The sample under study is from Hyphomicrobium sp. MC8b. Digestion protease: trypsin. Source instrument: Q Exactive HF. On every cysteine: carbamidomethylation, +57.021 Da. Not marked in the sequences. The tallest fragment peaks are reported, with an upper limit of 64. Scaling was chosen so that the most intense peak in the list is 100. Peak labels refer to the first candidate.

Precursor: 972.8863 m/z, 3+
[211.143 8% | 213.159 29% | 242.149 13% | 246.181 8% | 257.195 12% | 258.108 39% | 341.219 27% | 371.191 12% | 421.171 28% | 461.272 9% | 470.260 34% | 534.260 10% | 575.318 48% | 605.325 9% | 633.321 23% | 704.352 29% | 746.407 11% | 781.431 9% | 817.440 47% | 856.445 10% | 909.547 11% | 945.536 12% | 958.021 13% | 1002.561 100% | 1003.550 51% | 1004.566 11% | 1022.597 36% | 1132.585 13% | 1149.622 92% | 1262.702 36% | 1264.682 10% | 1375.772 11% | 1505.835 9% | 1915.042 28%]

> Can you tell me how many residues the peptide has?
26 residues in total.

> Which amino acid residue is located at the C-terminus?
Lysine (K).

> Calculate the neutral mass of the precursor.
Multiplying (m/z − 1.00728) by 3 gives a neutral mass of 2915.637 Da.

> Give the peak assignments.
246.181 (y2), 461.272 (y5), 575.318 (y6), 704.352 (y7), 817.440 (y8), 945.536 (y9), 1002.561 (y10), 1149.622 (y11), 1262.702 (y12), 1375.772 (y13), 1915.042 (y18), 958.021 (y18 2+), 213.159 (b2), 341.219 (b3), 470.260 (b4), 633.321 (b5), 746.407 (b6), 1132.585 (y11-NH3), 605.325 (a5), 211.143 (internal PL), 242.149 (internal IQ), 257.195 (internal KK), 258.108 (internal QE), 371.191 (internal IQE), 421.171 (internal QEY)

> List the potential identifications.
1. VIQEYIKKPLAEELLFGKLENGGTVK (confidence 99%)

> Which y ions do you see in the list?
y2, y5, y6, y7, y8, y9, y10, y11, y12, y13 and y18.

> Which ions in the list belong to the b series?
b2, b3, b4, b5 and b6.

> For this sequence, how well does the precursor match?
The theoretical value, m/z 972.8863, yields a relative error of 0.0 ppm.

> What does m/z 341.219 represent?
m/z 341.219 represents b3, namely the first 3 residues (VIQ), charge 1+.